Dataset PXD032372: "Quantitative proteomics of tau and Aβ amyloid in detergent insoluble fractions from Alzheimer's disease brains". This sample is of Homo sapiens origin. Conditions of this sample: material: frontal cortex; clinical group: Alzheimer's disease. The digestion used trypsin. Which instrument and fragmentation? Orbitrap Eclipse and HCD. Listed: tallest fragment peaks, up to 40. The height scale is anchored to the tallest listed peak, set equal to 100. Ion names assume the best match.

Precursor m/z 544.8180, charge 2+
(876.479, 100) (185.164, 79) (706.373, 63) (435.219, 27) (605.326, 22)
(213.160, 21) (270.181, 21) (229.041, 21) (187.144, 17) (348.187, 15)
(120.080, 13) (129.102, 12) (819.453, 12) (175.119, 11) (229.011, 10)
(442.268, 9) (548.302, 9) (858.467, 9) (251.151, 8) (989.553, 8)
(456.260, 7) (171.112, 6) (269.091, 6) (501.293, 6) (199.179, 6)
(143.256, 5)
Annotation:
y4	348.187
y5	435.219
y6	548.302
y7	605.326
y8	706.373
y9	819.453
y10	876.479
y11	989.553
b2	213.160
b3	270.181
y1-H2O	129.102
y10-H2O	858.467
a2	185.164
int(IG)	171.112
Peptide call: VIGLTGISGSGK
Probability correct: 99%
Formula: C47H85N13O16
Theoretical neutral mass: 1087.6237 Da
Mass error: -2.1 ppm
Share of listed intensity explained: 77%
Backbone bonds with an ion: 8 of 11
Protein's organism: Homo sapiens
Observed mass: 1087.621 Da
Specificity: one end was not made by the enzyme
Order taken from the database: G9-K12